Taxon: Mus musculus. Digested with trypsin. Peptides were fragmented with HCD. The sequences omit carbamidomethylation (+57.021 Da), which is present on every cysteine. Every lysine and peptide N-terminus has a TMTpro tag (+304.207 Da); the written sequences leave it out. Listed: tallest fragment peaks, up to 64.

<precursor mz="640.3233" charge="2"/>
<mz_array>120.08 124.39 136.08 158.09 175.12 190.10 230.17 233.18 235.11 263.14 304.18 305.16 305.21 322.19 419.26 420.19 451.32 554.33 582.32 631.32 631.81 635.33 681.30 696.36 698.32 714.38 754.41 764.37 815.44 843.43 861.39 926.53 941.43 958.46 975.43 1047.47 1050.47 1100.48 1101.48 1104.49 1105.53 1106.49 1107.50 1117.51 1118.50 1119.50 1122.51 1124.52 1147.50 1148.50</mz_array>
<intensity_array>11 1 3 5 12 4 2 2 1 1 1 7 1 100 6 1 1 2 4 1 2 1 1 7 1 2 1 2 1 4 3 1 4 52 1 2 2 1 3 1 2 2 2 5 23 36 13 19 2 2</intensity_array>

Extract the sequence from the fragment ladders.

Converting the precursor at m/z 640.3233 (2+) to neutral mass gives 1278.632 Da.

y ladder (C-terminus first), start = water + proton (19.018):
y1 175.12: +156.10 = R
y2 322.19: +147.07 = F
y(n) 698.32: +376.13 = a gap that this step does not resolve
y(n) 861.39: +163.07 = Y
The last y ion falls 418.25 short of MH+, which corresponds to N with the terminal +304.21

b series, read from the N-terminus, starting from a proton (1.007):
b1 419.26: +418.25 = N with the terminal +304.21
b2 582.32: +163.06 = Y
b3 696.36: +114.04 = N
b4 843.43: +147.07 = F
b5 958.46: +115.03 = D
b6 1105.53: +147.07 = F
From the final b ion to the whole peptide (MH+ minus water): 156.10 = R

Match: NYNFDFR, calculated mass 1278.632 Da.

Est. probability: 0.99
Annotation:
175.12  y1
322.19  y2
698.32  y5
861.39  y6
419.26  b1
582.32  b2
696.36  b3
843.43  b4
958.46  b5
1105.53  b6
158.09  y1-NH3
304.18  y2-H2O
305.16  y2-NH3
420.19  y3-NH3
681.30  y5-NH3
941.43  b5-NH3
554.33  a2
815.44  a4
631.32  precursor-H2O++
631.81  precursor-NH3++
120.08  immonium F
136.08  immonium Y
305.21  intact tag